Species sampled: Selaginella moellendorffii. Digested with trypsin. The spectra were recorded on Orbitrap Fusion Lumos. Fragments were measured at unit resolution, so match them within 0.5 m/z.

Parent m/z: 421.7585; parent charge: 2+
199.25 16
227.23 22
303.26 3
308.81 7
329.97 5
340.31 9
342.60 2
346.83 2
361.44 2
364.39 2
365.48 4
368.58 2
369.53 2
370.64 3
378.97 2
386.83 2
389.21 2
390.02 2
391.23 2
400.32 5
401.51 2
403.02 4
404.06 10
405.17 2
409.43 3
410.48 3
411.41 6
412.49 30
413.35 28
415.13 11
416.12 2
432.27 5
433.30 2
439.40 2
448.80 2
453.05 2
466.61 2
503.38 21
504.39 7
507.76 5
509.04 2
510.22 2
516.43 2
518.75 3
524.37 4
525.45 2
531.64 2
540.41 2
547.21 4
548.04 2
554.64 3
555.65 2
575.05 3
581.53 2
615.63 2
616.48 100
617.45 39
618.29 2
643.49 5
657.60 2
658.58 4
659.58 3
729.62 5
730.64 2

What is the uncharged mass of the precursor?
Using (m/z − 1.00728) × 2, the mass is 841.502 Da.

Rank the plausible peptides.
{"ILLAEQR": "98%"}

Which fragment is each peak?
a2 (199.25); b2 (227.23); y2 (303.26); b3 (340.31); b4 (411.41); y3 (432.27); y3 iso1 (433.30); y4 (503.38); y4 iso1 (504.39); b5 (540.41); y5 (616.48); y5 iso1 (617.45)

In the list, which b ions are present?
b2, b3, b4 and b5.

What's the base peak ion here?
m/z: 616.48 | Ion: y5 | Description: the last 5 residues (LAEQR), charge 1+

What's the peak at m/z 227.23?
That's b2 at m/z 227.23, in other words the first 2 residues (IL), charge 1+.